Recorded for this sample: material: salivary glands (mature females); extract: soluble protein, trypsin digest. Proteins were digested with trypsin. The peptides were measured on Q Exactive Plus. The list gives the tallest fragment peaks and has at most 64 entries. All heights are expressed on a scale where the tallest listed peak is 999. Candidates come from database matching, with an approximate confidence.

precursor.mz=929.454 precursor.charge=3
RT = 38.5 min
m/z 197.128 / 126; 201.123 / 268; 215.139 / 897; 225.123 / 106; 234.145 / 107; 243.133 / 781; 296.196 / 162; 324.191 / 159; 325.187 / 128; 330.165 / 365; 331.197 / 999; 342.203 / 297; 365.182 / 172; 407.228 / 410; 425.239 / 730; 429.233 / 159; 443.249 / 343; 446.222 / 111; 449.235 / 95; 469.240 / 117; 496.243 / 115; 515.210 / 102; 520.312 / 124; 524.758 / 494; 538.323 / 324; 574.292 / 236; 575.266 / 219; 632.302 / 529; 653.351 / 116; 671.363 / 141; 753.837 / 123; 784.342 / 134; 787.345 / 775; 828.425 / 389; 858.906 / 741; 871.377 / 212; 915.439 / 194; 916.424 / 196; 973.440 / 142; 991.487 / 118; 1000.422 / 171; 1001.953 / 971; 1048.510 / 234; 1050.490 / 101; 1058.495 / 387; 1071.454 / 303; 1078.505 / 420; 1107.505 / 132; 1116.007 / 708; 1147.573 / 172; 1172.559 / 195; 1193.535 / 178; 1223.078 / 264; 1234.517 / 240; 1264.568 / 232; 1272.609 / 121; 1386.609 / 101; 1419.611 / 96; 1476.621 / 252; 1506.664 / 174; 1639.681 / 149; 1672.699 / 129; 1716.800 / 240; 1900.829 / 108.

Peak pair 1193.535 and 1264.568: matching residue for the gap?
Taking the difference yields 71.033, in agreement with alanine (A), residue mass 71.037.

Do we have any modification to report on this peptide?
No reportable modification.

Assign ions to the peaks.
  201.123 VT internal
  215.139 a2
  225.123 b2-H2O
  234.145 y2
  243.133 b2
  324.191 b3-H2O
  325.187 PIN internal
  330.165 TID internal
  331.197 y3
  342.203 b3
  425.239 b4-H2O
  429.233 VTID internal
  443.249 b4
  446.222 y4
  538.323 b5-H2O
  575.266 y5
  653.351 b6-H2O
  671.363 b6
  753.837 y13^2
  787.345 y7
  858.906 y15^2
  915.439 y8
  916.424 y16^2
  973.440 y17^2
  991.487 b18-H2O^2
  1001.953 y18^2
  1058.495 y19^2
  1078.505 y9
  1107.505 y20-NH3^2
  1116.007 y20^2
  1172.559 y21^2
  1193.535 y10
  1223.078 y22^2
  1264.568 y11
  1272.609 y23^2
  1506.664 y13
  1716.800 y15

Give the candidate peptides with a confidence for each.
{"EIVTIDIGNDPINQADYKPDEDPSK": 0.99}

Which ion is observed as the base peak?
It is y3 at m/z 331.197: the last 3 residues (PSK), charge 1+.

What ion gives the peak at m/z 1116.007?
That peak, m/z 1116.007, is y20^2: the last 20 residues (DIGNDPINQADYKPDEDPSK), charge 2+.